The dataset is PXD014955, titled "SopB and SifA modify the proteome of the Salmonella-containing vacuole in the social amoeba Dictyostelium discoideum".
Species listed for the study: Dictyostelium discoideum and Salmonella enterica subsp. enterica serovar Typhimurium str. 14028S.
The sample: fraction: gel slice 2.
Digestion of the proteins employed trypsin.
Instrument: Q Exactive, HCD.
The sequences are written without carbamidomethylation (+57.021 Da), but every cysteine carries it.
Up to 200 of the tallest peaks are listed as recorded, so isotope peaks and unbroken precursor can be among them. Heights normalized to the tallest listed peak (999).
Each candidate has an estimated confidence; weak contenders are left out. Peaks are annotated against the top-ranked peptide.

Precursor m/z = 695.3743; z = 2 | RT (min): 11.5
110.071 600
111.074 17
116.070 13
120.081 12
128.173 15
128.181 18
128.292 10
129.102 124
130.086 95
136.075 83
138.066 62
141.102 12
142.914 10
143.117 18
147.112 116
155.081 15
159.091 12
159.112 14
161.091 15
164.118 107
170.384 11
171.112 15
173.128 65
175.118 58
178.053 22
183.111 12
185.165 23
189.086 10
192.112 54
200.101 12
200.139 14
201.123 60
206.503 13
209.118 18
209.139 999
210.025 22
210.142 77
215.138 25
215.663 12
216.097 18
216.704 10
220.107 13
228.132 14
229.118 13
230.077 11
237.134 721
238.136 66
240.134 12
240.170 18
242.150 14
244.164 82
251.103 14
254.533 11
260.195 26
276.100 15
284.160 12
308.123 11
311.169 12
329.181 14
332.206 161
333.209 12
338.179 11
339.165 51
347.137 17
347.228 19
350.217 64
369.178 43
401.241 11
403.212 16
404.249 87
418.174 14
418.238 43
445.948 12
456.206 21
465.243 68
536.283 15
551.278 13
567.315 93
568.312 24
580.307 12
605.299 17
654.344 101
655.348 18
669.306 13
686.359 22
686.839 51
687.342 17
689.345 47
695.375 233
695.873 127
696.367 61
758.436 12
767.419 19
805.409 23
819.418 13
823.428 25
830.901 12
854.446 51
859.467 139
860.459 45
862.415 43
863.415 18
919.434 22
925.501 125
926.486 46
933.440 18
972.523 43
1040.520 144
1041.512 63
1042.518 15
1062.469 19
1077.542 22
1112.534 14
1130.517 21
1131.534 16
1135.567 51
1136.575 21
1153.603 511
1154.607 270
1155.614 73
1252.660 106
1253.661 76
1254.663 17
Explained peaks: 147.112: y1, 260.195: y2, 347.228: y3, 404.249: y4, 567.315: y5, 654.344: y6, 767.419: y7, 925.501: y9, 1040.520: y10, 1153.603: y11, 1252.660: y12, 237.134: b2, 350.217: b3, 465.243: b4, 536.283: b5, 823.428: b8, 129.102: y1-18, 130.086: y1-17, 332.206: b3-18, 605.299: b6-18, 805.409: b8-18, 403.212: b8-18(2+), 1112.534: b11-18, 209.139: a2, 686.359: precursor-18(2+), 173.128: internal SL-28, 183.111: internal SL-18, 201.123: internal SL, 229.118: internal ID, 251.103: internal SY, 308.123: internal SYG, 110.071: immonium H, 136.075: immonium Y, 111.074: immonium H M+1, 210.142: a2 M+1, 238.136: b2 M+1, 333.209: b3-18 M+1, 655.348: y6 M+1, 1154.607: y11 M+1, 1155.614: y11 M+2, 1253.661: y12 M+1, 1254.663: y12 M+2
Peptide: HVIDASLSYGSIK (almost certain, 99%)
Monoisotopic mass: 1388.7300 Da; Order not fixed by the main ion series: none